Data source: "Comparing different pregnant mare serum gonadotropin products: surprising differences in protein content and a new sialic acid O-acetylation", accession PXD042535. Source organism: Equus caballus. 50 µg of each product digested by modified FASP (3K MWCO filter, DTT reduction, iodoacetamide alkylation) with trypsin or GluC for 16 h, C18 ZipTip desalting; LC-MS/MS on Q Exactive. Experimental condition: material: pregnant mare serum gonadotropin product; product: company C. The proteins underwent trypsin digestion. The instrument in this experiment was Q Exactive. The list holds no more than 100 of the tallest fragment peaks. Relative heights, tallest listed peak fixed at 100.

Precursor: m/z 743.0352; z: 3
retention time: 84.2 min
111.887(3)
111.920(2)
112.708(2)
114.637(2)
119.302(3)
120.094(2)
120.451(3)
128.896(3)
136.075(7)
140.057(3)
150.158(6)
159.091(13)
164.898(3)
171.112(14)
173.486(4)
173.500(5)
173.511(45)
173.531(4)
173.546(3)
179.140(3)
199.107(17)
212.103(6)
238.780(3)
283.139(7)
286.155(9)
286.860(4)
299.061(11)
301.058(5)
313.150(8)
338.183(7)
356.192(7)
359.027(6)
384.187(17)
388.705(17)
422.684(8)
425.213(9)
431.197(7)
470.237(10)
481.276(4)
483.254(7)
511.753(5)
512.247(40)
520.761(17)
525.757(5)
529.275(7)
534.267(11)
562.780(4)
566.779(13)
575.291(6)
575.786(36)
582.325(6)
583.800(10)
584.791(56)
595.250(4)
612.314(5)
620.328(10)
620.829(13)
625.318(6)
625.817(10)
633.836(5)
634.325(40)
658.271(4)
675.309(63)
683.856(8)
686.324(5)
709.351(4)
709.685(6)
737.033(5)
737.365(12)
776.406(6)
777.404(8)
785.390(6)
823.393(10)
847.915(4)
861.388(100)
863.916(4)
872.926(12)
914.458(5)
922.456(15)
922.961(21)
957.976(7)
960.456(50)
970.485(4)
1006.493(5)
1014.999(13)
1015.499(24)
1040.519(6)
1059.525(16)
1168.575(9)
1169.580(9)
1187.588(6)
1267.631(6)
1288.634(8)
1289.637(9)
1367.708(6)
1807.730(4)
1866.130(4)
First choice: TPNAVVGHYTQVVWYSSYR, 99%
Calculated monoisotopic mass: 2226.0858 Da | Mass error: -0.9 ppm | Explained intensity: 75% | Measured neutral mass: 2226.084 Da | Residues the ladder does not order: G7-H8, Y18-R19
Matched peaks: {"y6": 861.388, "y5": 675.309, "b11(2+)": 584.791, "y7": 960.456, "y4": 512.247, "b12(2+)": 634.325, "b11-H2O(2+)": 575.786, "y17(2+) M+1": 1015.499, "y15(2+) M+1": 922.961, "b2": 199.107, "b4": 384.187, "b8(2+)": 388.705, "b10(2+)": 520.761, "y8": 1059.525, "y15(2+)": 922.456, "a2": 171.112, "imm(W)": 159.091, "y17(2+)": 1014.999, "precursor-NH3(3+)": 737.365, "y14(2+)": 872.926, "b9(2+)": 470.237, "y13(2+)": 823.393, "b12-NH3(2+)": 625.817, "y9-H2O": 1169.580, "b11": 1168.575, "y10 M+1": 1289.637, "y3": 425.213, "VW internal": 286.155, "y10": 1288.634, "y6-NH3(2+)": 422.684, "b13(2+)": 683.856, "b3": 313.150, "a4": 356.192, "y16(2+)": 957.976, "imm(Y)": 136.075, "b5": 483.254, "y2": 338.183, "y6(2+)": 431.197, "PNA internal": 283.139, "b8": 776.406, "b12-H2O(2+)": 625.318, "PN internal": 212.103, "y9": 1187.588, "y18(3+) M+1": 709.685, "b10": 1040.519, "b6": 582.325, "b12": 1267.631, "y17-NH3(2+)": 1006.493, "b10-H2O(2+)": 511.753, "precursor-H2O(3+)": 737.033, "y14-H2O(2+)": 863.916, "y18(3+)": 709.351, "PNAVV internal": 481.276}